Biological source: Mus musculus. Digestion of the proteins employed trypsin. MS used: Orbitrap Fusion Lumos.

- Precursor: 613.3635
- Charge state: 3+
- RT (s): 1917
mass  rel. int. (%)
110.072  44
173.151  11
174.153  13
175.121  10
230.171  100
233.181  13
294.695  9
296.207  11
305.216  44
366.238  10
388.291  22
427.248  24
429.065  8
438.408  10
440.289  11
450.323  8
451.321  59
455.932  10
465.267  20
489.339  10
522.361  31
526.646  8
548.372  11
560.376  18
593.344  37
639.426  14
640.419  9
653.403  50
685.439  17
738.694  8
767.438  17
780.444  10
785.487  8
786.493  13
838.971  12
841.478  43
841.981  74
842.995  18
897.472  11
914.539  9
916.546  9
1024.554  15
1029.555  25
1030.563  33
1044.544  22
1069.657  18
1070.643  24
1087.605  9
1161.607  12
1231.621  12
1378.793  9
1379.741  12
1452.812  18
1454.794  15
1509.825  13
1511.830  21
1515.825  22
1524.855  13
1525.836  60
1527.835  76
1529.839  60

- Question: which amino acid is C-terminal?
  Lysine, i.e. K.

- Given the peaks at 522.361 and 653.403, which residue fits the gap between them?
  The gap comes to 131.042. The residue that fits is methionine (M), residue mass 131.040.

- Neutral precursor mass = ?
  By the relation M = (m/z − 1.00728) × 3, M is 1837.069 Da.

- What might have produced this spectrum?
  * [TMTpro]-GK[TMTpro]FEDMAK[TMTpro] 99%

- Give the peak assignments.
  305.216 = intact tag | 451.321 = y1 | 522.361 = y2 | 593.344 = b5^2 | 653.403 = y3 | 897.472 = y5 | 1044.544 = y6 | 1070.643 = b4